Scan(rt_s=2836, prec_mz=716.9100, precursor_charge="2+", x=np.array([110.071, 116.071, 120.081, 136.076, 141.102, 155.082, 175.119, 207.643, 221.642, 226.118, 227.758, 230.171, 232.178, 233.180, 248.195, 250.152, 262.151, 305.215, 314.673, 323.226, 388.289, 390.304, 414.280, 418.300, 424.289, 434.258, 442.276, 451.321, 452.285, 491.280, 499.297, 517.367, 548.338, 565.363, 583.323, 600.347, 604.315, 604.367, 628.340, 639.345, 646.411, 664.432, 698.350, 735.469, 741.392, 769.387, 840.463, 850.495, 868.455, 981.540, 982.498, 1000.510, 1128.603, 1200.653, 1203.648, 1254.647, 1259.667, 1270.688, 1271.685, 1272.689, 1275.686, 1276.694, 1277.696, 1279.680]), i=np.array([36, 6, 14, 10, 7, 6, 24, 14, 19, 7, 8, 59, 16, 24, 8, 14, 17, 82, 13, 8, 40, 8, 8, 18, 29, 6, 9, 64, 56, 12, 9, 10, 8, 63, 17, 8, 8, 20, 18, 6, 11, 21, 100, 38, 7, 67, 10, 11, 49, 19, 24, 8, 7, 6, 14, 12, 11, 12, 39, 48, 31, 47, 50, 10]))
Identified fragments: 120.081 = immonium F, 305.215 = whole tag, 424.289 = a1, 451.321 = y1, 452.285 = b1, 548.338 = y2-NH3, 565.363 = y2, 583.323 = b2, 664.432 = y3, 698.350 = b3, 735.469 = y4, 741.392 = a4, 769.387 = b4, 840.463 = a5, 850.495 = y5, 868.455 = b5, 981.540 = y6, 982.498 = b6
Interpretation: (+304.21)-FMDAVNK(+304.21)
Est. probability: 0.99
PTMs: a TMTpro tag on the N-terminus and a TMTpro tag on K7; Formula: C52[13C]14H107N11[15N]4O17S; Mass error: +0.9 ppm; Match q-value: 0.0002; Protein match: Histone-lysine N-methyltransferase SETDB1 (SETDB1, Q15047); Residues: 167-173; Protein's organism: Homo sapiens; Observed mass: 1431.805 Da

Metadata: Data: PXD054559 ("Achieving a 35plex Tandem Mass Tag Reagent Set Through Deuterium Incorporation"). The origin of the sample is Homo sapiens. Conditions of this sample: material: cells. Proteins were subjected to digestion with trypsin. Dissociation method: HCD.